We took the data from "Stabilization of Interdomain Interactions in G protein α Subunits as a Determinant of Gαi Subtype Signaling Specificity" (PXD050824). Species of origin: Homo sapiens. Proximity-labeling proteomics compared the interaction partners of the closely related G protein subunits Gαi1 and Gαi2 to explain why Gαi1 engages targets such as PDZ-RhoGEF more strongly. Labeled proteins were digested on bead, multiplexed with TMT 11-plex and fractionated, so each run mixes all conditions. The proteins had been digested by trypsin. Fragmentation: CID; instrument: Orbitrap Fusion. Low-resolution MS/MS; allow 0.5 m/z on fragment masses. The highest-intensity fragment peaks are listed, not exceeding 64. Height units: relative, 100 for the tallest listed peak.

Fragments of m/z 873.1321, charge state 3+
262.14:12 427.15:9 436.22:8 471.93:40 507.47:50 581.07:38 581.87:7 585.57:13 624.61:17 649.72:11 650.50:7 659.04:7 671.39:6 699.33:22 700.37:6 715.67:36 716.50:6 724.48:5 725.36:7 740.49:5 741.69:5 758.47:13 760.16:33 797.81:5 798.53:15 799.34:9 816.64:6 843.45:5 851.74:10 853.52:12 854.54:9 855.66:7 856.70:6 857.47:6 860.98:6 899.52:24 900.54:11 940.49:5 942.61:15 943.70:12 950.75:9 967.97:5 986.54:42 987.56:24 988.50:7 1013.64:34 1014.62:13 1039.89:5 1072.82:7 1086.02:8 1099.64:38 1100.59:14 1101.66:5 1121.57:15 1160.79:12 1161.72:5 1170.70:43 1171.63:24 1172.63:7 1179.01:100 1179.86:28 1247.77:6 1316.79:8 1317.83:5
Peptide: [+229.1629]-DVLNSIAAFSSIAISTVNHADSR (high)
PTMs: a TMT 6/10/11-plex tag on the N-terminus | Calculated monoisotopic mass: 2616.3710 Da | Error: +1.3 ppm | Intensity explained: 79% | Bonds covered: 15 of 22 | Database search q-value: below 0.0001 | From protein: Dedicator of cytokinesis protein 10 (DOCK10, Q96BY6) | Taxon: Homo sapiens | Residues the ladder does not order: D1-N4, I6-A7, S11-I12, N18-H19, S22-R23
Interpreted peaks: [(262.14, "y2"), (699.33, "y6"), (798.53, "y7"), (899.52, "y8"), (986.54, "y9"), (1099.64, "y10"), (1170.70, "y11"), (649.72, "y19+++"), (671.39, "b4"), (758.47, "b5"), (942.61, "b7"), (471.93, "b7++"), (1013.64, "b8"), (507.47, "b8++"), (1160.79, "b9"), (581.07, "b9++"), (1247.77, "b10"), (624.61, "b10++"), (724.48, "b12++"), (760.16, "b13++"), (816.64, "b14++"), (1086.02, "b19++"), (1121.57, "b20++"), (1179.01, "b21++"), (740.49, "b5-H2O"), (853.52, "b6-H2O"), (1316.79, "b11-H2O"), (659.04, "b11-H2O++"), (715.67, "b12-H2O++"), (700.37, "y6 M+1"), (799.34, "y7 M+1"), (900.54, "y8 M+1"), (987.56, "y9 M+1"), (1014.62, "b8 M+1"), (1100.59, "y10 M+1"), (1161.72, "b9 M+1"), (1171.63, "y11 M+1"), (1317.83, "b11-H2O M+1")]